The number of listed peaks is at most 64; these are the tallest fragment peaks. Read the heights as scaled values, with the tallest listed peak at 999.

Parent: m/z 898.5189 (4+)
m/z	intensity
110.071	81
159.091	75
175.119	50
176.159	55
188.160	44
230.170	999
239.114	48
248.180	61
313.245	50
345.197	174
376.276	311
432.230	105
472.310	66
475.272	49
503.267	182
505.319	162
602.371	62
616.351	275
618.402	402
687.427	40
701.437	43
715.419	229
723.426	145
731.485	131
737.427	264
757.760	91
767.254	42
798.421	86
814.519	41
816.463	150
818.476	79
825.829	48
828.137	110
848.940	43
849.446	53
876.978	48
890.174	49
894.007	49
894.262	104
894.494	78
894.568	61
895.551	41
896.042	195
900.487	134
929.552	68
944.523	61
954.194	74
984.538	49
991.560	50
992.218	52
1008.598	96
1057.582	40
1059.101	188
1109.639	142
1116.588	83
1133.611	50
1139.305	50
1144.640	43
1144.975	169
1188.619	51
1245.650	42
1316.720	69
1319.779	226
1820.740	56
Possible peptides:
1) (+229.16)-DSALVTWNK(+229.16)PNDGGK(+229.16)PITNYILEK(+229.16) isolated at M+1 (confidence 90%)
Modifications: a TMT 6/10/11-plex tag on the N-terminus, a TMT 6/10/11-plex tag on K9, a TMT 6/10/11-plex tag on K15 and a TMT 6/10/11-plex tag on K24
Monoisotopic mass: 3589.0327 Da
Backbone bonds with an ion: 16 of 23
From protein: Titin (Ttn, A2ASS6)
Residues: 18815-18838
Taxon: Mus musculus
Residues the ladder does not order: W7-N8, P10-D12, G13-K15, P16-I17, N19-Y20
Interpreted peaks:
159.09: imm. W
230.17: tag ion
345.20: b1
376.28: y1
432.23: b2
472.31: int. NK(+229.16)
475.27: a3
503.27: b3
505.32: y2
616.35: b4
618.40: y3
687.43: a5
715.42: b5
731.49: y4
737.43: b9^2+
757.76: b15^3+
798.42: int. PNDGGK(+229.16)
816.46: b6
894.01: parent-NH3^4+
894.26: parent-NH3^4+ isotope
896.04: y12^2+
900.49: b12^2+
984.54: b7-H2O
991.56: b21^3+
1008.60: y6
1059.10: y15^2+
1109.64: y7
1116.59: b8
1319.78: y9

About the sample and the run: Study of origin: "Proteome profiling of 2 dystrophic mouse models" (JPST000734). Sample species: Mus musculus. The sample: strain: C57BL/6 background; material: tibialis anterior muscle; health: mixed: healthy and Duchenne muscular dystrophy models; time: 80 weeks of age; multiplexed genotypes: wild type, mdx, mdx52 (3 mice each). The proteins underwent trypsin digestion. MS2 spectra: HCD, acquired on Q Exactive.